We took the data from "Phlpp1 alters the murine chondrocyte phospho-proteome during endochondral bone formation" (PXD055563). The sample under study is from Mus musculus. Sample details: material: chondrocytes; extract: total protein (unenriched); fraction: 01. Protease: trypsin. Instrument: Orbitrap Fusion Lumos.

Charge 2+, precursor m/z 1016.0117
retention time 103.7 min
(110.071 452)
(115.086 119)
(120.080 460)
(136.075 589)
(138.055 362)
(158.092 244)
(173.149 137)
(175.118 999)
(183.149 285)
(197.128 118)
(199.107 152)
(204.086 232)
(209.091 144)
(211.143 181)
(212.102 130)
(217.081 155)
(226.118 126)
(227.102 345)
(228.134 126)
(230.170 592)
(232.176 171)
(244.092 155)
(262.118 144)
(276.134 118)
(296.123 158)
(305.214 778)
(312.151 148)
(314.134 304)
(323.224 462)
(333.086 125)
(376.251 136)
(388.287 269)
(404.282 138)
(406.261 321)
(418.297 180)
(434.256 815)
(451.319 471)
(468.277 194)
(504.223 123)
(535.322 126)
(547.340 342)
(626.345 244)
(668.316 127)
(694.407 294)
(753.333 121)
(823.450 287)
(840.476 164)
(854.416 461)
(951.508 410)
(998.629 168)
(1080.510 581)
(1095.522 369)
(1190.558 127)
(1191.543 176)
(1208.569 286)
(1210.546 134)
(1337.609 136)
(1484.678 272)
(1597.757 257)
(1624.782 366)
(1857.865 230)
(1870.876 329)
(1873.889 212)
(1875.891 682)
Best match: (tmtpro)-EIFEQPESVFNTMR (confidence 99%)
PTMs: a TMTpro tag on the N-terminus; Calculated mass: 2030.0104 Da; Precursor error: -0.7 ppm; Share of listed intensity explained: 44%; Cleavages seen: 8 of 13; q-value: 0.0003; Protein match: Glutamine--fructose-6-phosphate aminotransferase [isomerizing] 2 (Gfpt2, Q9Z2Z9); Position in protein: 329-342; Taxon: Mus musculus; Observed mass: 2030.009 Da
Peaks accounted for: 120.080 (imm(F)); 158.092 (y1-17); 175.118 (y1); 296.123 (PES-18 internal); 305.214 (intact tag); 314.134 (PES internal); 406.261 (a1); 434.256 (b1); 504.223 (y4-17); 547.340 (b2); 668.316 (y5); 694.407 (b3); 823.450 (b4); 854.416 (y7); 951.508 (b5); 1080.510 (y9); 1190.558 (y10-18); 1191.543 (y10-17); 1208.569 (y10); 1337.609 (y11); 1484.678 (y12); 1597.757 (y13)